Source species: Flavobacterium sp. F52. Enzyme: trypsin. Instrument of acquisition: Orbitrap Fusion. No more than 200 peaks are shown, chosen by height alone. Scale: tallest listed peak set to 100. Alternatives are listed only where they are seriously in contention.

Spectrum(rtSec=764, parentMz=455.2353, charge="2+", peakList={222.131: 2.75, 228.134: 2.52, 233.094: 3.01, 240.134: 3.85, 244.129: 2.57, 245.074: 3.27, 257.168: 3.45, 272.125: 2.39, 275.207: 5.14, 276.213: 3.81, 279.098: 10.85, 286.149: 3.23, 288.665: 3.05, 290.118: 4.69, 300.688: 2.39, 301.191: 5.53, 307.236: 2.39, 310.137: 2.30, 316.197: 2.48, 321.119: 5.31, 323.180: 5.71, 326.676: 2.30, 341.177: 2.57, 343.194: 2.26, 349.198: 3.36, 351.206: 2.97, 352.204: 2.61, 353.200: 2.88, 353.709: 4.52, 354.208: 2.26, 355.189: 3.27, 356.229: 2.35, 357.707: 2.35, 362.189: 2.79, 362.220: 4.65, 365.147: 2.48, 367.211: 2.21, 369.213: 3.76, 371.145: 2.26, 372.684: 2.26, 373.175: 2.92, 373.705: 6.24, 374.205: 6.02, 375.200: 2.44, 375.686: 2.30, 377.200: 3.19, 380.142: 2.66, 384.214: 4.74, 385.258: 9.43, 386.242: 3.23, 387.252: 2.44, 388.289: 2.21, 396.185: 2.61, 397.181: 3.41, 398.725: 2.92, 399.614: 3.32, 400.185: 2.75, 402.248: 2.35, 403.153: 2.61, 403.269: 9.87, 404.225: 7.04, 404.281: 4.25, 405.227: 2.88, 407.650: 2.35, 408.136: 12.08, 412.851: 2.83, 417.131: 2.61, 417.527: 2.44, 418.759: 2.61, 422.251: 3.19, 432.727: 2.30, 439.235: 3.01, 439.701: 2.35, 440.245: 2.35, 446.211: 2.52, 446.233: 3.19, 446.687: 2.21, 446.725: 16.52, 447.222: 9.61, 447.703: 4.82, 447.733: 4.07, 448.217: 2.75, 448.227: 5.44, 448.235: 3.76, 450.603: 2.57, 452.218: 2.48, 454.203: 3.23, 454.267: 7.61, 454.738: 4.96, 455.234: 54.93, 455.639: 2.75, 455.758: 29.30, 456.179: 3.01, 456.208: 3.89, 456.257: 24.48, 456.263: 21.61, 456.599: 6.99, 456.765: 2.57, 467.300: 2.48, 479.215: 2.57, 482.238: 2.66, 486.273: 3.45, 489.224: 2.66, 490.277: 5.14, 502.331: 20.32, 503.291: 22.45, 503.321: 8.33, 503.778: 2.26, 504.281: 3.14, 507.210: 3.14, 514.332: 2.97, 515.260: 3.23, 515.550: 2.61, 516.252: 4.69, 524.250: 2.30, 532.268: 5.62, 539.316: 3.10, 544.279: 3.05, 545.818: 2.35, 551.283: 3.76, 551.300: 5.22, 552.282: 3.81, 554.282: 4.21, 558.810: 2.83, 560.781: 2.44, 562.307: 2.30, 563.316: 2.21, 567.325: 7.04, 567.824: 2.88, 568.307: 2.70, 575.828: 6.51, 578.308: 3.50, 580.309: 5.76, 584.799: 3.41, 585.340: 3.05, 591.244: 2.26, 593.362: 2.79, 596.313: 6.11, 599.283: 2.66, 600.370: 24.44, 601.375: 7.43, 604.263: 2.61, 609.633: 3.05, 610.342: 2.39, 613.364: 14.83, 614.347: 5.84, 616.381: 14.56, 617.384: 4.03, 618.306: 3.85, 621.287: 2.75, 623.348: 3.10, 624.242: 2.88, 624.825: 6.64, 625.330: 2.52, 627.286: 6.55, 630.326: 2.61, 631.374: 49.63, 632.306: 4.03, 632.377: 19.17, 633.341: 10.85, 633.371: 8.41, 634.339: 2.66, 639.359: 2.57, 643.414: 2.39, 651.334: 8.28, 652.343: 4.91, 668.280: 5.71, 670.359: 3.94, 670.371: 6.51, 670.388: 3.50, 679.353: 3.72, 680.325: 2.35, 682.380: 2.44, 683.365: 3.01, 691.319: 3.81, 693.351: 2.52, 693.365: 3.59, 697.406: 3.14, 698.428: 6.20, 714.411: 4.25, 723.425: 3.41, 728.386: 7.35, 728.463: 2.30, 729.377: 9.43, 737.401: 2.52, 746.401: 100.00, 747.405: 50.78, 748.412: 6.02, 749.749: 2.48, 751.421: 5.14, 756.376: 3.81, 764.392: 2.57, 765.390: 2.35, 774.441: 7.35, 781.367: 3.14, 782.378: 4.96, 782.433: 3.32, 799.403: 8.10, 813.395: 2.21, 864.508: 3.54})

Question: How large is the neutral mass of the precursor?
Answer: Neutral mass = 2 × (m/z − 1.00728) = 908.456 Da.

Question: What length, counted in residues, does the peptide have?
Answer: It contains 7 residues.

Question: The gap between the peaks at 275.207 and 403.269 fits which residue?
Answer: Spacing 128.062 -> glutamine (Q), residue mass 128.059.

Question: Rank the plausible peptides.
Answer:
- YDEVQKK 0.98

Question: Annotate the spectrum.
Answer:
y(6): 746.40
precursor++: 455.23
y(6) isotope: 747.41
y(5): 631.37
y(4): 502.33
y(5) isotope: 632.38
precursor-NH3++: 446.73
y(5)-H2O: 613.36
b(3): 408.14
b(2): 279.10
y(3): 403.27
y(3)-H2O: 385.26
y(6)-NH3: 729.38
y(6)-H2O: 728.39
y(6)++: 373.71
y(6)++ isotope: 374.21
y(6) 2nd isotope: 748.41
y(5)-NH3: 614.35
y(2): 275.21
y(3)-NH3: 386.24
precursor-H2O++: 446.23
b(4): 507.21
b(6)-H2O++: 373.18
a(3): 380.14
a(4): 479.22
y(5)++: 316.20
internal VQK: 356.23

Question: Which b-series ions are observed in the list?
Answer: b2, b3 and b4.